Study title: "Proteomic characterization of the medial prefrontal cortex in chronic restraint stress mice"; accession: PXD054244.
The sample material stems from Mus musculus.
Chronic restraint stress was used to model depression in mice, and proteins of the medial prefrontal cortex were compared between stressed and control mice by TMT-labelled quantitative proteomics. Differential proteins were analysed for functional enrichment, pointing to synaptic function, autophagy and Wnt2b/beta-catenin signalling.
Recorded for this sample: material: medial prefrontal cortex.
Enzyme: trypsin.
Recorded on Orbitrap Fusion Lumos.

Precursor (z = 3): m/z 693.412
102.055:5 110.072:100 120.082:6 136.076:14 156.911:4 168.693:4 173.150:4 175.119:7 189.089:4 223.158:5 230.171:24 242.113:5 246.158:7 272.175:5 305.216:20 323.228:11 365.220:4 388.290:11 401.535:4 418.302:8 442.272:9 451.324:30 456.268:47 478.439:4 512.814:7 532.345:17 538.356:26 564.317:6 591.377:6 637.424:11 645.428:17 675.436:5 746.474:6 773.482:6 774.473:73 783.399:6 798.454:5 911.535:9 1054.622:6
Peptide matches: {"(tmtpro)-LNLEHIATSSAVSK(tmtpro)": 0.99}
Modified residues: a TMTpro tag on the N-terminus and a TMTpro tag on K14 | Matched intensity: 70% | Backbone bonds with an ion: 9 of 13 | Protein: Vacuolar protein sorting-associated protein 35 (Vps35, Q9EQH3)
Assigned peaks: {"imm. E": 102.06, "imm. H": 110.07, "internal-TS": 189.09, "whole tag": 305.22, "b1": 418.30, "y1": 451.32, "b5++": 456.27, "b6++": 512.81, "b2": 532.35, "y2": 538.36, "y3": 637.42, "b3": 645.43, "a4": 746.47, "b4": 774.47, "b5": 911.54, "y8": 1054.62}